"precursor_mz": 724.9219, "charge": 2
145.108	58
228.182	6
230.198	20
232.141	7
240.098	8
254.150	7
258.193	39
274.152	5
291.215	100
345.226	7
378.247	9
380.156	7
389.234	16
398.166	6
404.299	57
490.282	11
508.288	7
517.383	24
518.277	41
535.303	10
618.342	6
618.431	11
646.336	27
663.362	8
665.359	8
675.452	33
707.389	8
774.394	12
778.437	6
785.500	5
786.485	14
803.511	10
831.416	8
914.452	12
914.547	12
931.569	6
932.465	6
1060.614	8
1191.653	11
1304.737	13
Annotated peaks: y1+ +K(+144.10) at 291.215; y2+ +L at 404.299; y3+ +L at 517.383; y4+ +T at 618.431; y5+ +G at 675.452; y6+ +Q at 803.511; y7+ +Q at 931.569; y8+ +E at 1060.614; y9+ +M at 1191.653; b1+ +(+144.10)-L at 258.193; b2+ +M at 389.234; b3+ +E at 518.277; b4+ +Q at 646.336; b5+ +Q at 774.394; b6+ +G at 831.416; b7+ +T at 932.465; y6-H2O+ at 785.500; y6-NH3+ at 786.485; y7-NH3+ at 914.547; b7-H2O+ at 914.452; a1+ at 230.198; a3+ at 490.282; a4+ at 618.342; whole tag at 145.108
What it could be:
1. (+144.10)-LMEQQGTLLK(+144.10) - 99%
Mods: an iTRAQ 4-plex tag on the N-terminus and an iTRAQ 4-plex tag on K10; Elemental formula: C58[13C]6H113N15[15N]2O18S; Intensity explained: 82%; Bond coverage: 9 of 9; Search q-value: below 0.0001; Neutral mass: 1447.829 Da; Order not shown by the fragments: none

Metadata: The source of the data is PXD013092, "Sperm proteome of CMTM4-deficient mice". The sample comes from Mus musculus. Cmtm4 knockout mice made by CRISPR-Cas9 show male infertility. Sperm proteins from pooled knockout and wild-type mice were compared by iTRAQ-labelled quantitative proteomics. Digestion was done with trypsin. Spectrometer: Q Exactive.